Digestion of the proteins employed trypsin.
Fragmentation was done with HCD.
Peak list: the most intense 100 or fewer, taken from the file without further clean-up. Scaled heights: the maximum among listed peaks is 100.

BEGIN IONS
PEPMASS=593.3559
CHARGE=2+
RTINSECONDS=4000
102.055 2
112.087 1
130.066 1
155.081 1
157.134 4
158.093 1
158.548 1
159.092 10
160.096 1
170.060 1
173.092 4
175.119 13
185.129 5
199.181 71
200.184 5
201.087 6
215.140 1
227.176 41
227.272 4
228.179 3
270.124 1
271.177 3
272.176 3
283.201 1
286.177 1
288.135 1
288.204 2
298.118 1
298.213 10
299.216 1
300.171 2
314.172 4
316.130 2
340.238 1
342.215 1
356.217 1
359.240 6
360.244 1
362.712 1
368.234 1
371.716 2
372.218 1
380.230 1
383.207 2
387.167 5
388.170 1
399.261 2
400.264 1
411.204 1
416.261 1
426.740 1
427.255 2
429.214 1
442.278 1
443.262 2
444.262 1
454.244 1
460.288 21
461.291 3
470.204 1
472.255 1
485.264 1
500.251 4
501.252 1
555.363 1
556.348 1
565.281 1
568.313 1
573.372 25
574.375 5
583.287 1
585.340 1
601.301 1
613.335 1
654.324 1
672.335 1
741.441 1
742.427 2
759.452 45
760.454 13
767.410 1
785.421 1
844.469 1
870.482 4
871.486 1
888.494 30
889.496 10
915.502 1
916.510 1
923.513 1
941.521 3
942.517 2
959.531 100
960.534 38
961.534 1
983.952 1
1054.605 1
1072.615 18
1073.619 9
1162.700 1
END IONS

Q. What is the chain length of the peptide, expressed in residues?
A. It contains 10 residues.

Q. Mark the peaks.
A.
ion	m/z
y1	175.119
y2	288.204
y3	359.240
y4	460.288
y5	573.372
y6	759.452
y6²⁺	380.230
y7	888.494
y8	959.531
y9	1072.615
b2	227.176
b3	298.213
b4	427.255
b5	613.335
y1-NH3	158.093
y2-NH3	271.177
y3-NH3	342.215
y4-H2O	442.278
y4-NH3	443.262
y5-H2O	555.363
y5-NH3	556.348
y6-H2O	741.441
y6-NH3	742.427
y6-NH3²⁺	371.716
y7-H2O	870.482
y8-H2O	941.521
y9-H2O	1054.605
a2	199.181
a4	399.261
a5	585.340
int TA-H2O	155.081
int LA-CO	157.134
int TA	173.092
int LA	185.129
int AE	201.087
int LT	215.140
int WL-CO	272.176
int LTA	286.177
int EW-CO	288.135
int EW-H2O	298.118
int WL	300.171
int LAE	314.172
int EW	316.130
int AEW	387.167
int EWL-H2O	411.204
int EWL	429.214
int WLTA	472.255
int LAEW	500.251
imm. E	102.055
imm. R-NH3	112.087
imm. W	159.092
imm. W 13C	160.096
a2 13C	200.184
b2 13C	228.179
b3 13C	299.216
y3 13C	360.244
y6-NH3²⁺ 13C	372.218
int AEW 13C	388.170
a4 13C	400.264
y4-NH3 13C	444.262
y4 13C	461.291
int LAEW 13C	501.252
y5 13C	574.375
y6 13C	760.454
y7-H2O 13C	871.486
y7 13C	889.496
y8-H2O 13C	942.517
y8 13C	960.534
y8 13C2	961.534
y9 13C	1073.619

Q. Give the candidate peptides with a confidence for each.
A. ILAEWLTALR 99%

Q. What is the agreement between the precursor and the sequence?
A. The theoretical value, m/z 593.3531, yields a relative error of +4.6 ppm.

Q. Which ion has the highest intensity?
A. At m/z 959.531: y8, corresponding to the last 8 residues (AEWLTALR), charge 1+.